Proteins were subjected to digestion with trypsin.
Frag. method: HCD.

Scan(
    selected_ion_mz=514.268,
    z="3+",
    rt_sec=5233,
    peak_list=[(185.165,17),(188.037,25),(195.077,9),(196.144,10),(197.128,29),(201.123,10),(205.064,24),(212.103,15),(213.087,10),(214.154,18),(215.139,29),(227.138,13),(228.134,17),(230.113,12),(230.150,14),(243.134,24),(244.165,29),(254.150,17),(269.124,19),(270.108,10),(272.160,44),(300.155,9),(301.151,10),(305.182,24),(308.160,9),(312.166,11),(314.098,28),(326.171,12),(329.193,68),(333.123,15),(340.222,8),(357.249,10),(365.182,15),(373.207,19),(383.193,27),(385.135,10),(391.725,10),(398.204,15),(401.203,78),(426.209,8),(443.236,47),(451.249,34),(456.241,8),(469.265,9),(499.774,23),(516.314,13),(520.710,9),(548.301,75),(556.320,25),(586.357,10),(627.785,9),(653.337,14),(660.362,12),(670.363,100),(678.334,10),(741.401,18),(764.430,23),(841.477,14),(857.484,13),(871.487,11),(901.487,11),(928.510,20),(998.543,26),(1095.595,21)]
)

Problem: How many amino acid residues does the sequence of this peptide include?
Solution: Its length is 14 residues.

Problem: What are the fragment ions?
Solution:
305.18 y3 +GTK
764.43 y7
901.49 y8 +H
451.25 y8 2+
998.54 y9 +P
499.77 y9 2+
1095.60 y10 +P
548.30 y10 2+
205.06 b2 +GM(+15.99)
333.12 b3 +Q
230.15 y2-H2O
201.12 y4-NH3 2+
660.36 y12-NH3 2+
269.12 b3-CH4SO
254.15 int IGT-H2O
272.16 int IGT
678.33 int PPHAQF

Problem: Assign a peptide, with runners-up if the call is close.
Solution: GM(+15.99)QLPPHAQFIGTK [99%]
Probable co-eluting peptide: TKELLNTANLNPGR, 3+, precursor 514.29. Ions: y3 329.19, y4 443.24, y5 556.32, y6 670.36, y7 741.40, b8 871.49